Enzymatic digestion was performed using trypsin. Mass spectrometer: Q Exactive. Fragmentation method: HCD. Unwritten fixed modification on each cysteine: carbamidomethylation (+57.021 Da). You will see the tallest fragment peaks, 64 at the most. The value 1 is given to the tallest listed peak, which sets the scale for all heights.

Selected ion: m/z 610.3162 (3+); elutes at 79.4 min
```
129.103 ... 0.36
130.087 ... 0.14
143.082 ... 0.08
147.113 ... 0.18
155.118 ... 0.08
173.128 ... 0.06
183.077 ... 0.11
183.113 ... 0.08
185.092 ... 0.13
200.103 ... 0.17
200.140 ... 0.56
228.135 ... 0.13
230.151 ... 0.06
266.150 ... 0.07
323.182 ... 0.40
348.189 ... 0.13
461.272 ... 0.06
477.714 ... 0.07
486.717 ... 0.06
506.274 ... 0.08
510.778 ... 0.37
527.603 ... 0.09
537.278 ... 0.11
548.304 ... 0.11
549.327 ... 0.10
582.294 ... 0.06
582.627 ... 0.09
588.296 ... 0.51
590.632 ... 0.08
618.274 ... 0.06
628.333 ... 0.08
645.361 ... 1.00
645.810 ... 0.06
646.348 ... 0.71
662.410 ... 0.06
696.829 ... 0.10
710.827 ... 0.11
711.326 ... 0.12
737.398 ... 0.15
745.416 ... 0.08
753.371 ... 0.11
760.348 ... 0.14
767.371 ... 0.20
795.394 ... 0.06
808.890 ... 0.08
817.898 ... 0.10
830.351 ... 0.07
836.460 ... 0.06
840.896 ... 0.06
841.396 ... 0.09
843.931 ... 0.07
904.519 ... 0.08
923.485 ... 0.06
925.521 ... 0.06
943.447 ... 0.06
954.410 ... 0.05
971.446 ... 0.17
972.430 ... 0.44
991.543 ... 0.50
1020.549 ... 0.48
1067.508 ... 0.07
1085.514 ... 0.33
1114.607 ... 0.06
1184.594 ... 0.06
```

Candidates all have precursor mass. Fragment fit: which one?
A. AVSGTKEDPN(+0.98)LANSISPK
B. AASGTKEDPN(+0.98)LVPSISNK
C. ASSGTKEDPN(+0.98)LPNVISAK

Choose B, AASGTKEDPN(+0.98)LVPSISNK. Matched b and y ions by option: 4 for A, 12 for B and 1 for C.

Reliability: almost certain
Explained peaks: 129.103 y1-H2O, 130.087 y1-NH3, 143.082 b2, 147.113 y1, 323.182 y6(2+), 348.189 y3, 461.272 y4, 477.714 b10-H2O(2+), 486.717 b10(2+), 548.304 y5, 628.333 y6-NH3, 645.361 y6, 760.348 b8, 843.931 y16(2+), 954.410 b10-H2O, 972.430 b10, 1067.508 b11-H2O, 1085.514 b11